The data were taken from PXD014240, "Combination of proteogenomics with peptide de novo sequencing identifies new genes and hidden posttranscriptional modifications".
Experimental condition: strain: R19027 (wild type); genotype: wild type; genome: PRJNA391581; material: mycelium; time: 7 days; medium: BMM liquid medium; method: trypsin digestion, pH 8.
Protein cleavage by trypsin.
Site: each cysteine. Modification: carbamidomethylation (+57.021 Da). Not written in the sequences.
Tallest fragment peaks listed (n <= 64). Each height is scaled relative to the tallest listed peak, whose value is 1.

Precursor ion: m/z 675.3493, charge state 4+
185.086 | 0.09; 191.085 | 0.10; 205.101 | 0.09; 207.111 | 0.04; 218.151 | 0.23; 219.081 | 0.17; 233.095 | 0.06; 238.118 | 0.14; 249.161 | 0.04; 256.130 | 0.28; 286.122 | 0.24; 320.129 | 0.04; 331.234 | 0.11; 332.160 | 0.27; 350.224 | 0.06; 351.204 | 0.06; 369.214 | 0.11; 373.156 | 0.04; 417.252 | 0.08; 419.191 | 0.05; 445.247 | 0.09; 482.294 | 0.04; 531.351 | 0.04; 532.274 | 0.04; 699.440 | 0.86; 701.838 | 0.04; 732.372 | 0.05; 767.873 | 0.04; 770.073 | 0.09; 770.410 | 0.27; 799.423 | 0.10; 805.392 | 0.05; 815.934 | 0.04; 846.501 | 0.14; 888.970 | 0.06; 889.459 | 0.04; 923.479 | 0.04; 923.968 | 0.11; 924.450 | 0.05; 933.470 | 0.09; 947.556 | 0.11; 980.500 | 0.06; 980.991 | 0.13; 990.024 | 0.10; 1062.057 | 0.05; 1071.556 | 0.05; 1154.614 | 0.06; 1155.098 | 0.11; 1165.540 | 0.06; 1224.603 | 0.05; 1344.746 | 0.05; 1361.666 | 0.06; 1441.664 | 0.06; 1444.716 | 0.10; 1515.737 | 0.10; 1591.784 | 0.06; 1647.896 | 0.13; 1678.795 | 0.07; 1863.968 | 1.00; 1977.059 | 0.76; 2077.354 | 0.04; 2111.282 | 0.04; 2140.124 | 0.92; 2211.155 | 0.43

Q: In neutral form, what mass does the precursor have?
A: Neutral mass: 2697.368 Da; formula: (m/z − 1.00728) × 4.

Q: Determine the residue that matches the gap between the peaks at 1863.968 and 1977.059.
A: The gap is 113.091, which matches leucine or isoleucine (L/I), residue mass 113.084.

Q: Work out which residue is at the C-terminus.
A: K, that is, lysine.

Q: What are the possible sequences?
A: ATMSPAYLSEFRPYHTFPASIIAK [0.99]

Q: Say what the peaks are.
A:
191.085 → MS-CO internal
205.101 → TM-CO internal
218.151 → y2
219.081 → MS internal
233.095 → TM internal
238.118 → SPA-H2O internal
256.130 → SPA internal
286.122 → b3-H2O
320.129 → TMS internal
331.234 → y3
332.160 → PAY internal
350.224 → y7 2+
369.214 → PASI internal
373.156 → b4-H2O
419.191 → SPAY internal
445.247 → PAYL internal
482.294 → PASII internal
531.351 → y5
532.274 → PAYLS internal
699.440 → y7
770.073 → y20 3+
815.934 → y14-NH3 2+
846.501 → y8
888.970 → y15 2+
923.479 → y16-H2O 2+
923.968 → y16-NH3 2+
947.556 → y9
1062.057 → y18-NH3 2+
1154.614 → y20 2+
1344.746 → y12
1647.896 → y14
1863.968 → y16
1977.059 → y17
2140.124 → y18
2211.155 → y19

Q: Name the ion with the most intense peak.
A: m/z 1863.968 represents y16, namely the last 16 residues (SEFRPYHTFPASIIAK), charge 1+.

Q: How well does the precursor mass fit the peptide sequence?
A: Theoretical m/z = 675.3479, thus error = +2.1 ppm.